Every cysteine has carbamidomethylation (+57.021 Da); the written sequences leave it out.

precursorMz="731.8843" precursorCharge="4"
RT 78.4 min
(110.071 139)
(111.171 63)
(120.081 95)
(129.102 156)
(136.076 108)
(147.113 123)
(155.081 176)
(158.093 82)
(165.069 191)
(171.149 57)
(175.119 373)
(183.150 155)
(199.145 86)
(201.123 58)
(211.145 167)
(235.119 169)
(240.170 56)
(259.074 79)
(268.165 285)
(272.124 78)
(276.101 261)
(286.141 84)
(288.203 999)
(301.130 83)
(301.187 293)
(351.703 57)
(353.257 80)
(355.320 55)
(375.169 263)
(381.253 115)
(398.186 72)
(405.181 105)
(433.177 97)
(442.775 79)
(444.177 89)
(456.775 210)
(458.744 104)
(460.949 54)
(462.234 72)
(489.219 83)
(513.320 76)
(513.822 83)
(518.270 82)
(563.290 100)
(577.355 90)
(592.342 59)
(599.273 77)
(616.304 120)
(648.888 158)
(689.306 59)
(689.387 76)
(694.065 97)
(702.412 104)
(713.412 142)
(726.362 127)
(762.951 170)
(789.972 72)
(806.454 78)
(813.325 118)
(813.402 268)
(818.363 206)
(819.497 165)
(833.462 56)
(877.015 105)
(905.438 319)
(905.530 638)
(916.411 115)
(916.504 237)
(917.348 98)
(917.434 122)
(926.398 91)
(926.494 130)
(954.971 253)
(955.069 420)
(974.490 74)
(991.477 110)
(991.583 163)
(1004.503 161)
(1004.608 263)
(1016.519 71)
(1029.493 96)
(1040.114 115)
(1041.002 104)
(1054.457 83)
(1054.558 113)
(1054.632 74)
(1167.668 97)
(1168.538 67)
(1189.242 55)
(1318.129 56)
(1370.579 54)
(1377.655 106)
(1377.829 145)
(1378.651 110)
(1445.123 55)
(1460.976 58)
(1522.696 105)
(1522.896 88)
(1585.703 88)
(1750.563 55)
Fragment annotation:
175.119 y1
288.203 y2
926.494 y26(3+)
276.101 b2
375.169 b3
489.219 b4
158.093 y1-NH3
259.074 b2-NH3
1041.002 b20-H2O(2+)
Peptide call: M(ox)QVNAEEVVVGDLVEIKGGDRVPADLR
Confidence in the match: 75%

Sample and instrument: Source species: Homo sapiens. Experimental condition: clinical group: histologically normal; time: adult; material: frontal cortex; extract: basic reversed-phase peptide fractionation; method: basic reversed-phase fractionation, LTQ Orbitrap Elite; fraction: 20. The protein sample was treated with trypsin for digestion. Spectra were acquired by HCD fragmentation.